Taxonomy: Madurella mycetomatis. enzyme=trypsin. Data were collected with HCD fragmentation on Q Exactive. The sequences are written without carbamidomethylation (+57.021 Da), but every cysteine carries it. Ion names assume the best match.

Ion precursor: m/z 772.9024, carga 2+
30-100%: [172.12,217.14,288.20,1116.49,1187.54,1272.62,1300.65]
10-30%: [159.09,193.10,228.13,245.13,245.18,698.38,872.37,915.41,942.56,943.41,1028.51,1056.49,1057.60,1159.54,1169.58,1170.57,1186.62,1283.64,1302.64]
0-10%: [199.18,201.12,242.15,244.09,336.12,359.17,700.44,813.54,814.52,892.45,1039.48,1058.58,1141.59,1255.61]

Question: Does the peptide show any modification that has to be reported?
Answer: None to report.

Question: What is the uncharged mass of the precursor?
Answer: The neutral mass is 1543.790 Da, from (m/z − 1.00728) × 2.

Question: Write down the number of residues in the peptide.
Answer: It has 13 residues.

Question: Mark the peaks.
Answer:
245.18	y2
700.44	y6
942.56	y8
1057.60	y9
1186.62	y10
1300.65	y11
245.13	b2
359.17	b3
1116.49	b9
1187.54	b10
1283.64	y11-NH3
698.38	y12-H2O(2+)
217.14	a2
1159.54	a10
228.13	internal LN
244.09	internal NE

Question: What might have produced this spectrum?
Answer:
- MLNEDELRDALLL: 99%

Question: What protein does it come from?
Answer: ADP-ribosylation factor (MMYC01_203001, A0A175W7B7), residues 113 to 125.

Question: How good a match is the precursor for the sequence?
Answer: The error is -0.9 ppm, given a calculated m/z of 772.9031.

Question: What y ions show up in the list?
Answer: y2, y6, y8, y9, y10 and y11.